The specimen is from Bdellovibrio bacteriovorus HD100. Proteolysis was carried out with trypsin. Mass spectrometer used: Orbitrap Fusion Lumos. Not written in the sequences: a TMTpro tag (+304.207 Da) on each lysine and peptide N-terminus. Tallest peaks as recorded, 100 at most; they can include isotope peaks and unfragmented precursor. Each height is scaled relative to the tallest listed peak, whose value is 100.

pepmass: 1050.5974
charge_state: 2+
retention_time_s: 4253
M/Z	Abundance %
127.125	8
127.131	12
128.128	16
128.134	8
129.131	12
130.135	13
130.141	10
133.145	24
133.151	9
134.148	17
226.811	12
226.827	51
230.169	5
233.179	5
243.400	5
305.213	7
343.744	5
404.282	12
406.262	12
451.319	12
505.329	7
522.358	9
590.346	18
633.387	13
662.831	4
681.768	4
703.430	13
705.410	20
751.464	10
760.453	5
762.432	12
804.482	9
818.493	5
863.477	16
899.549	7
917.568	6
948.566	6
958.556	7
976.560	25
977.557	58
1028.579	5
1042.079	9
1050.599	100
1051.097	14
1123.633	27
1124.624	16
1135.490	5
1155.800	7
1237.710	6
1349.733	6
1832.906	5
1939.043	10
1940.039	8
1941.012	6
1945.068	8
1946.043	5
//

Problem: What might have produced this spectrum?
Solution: TVQETLFPETQAK
Estimated confidence: very strong

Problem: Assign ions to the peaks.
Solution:
ion	m/z
p²⁺	1050.599
y6	977.557
b7	1123.633
b6	976.560
reporter ion	133.145
reporter ion	134.148
reporter ion	128.128
b5	863.477
p²⁺ isotope	1051.097
b3	633.387
reporter ion	130.135
reporter ion	127.131
b4	762.432
y1	451.319
reporter ion	129.131
b1	406.262
reporter ion	130.141
y4	751.464
y2	522.358
reporter ion	133.151
p-NH3²⁺	1042.079
reporter ion	127.125
reporter ion	128.134
b6-H2O	958.556
b2	505.329
cleaved tag	305.213
y8	1237.710
a6	948.566
b9	1349.733

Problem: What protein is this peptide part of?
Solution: Sigma factor sigB regulation protein rsbU (rsbU, Q6MKI6), residues 370 to 382.

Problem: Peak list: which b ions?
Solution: b1, b2, b3, b4, b5, b6, b7 and b9.

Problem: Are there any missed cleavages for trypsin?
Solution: No missed sites.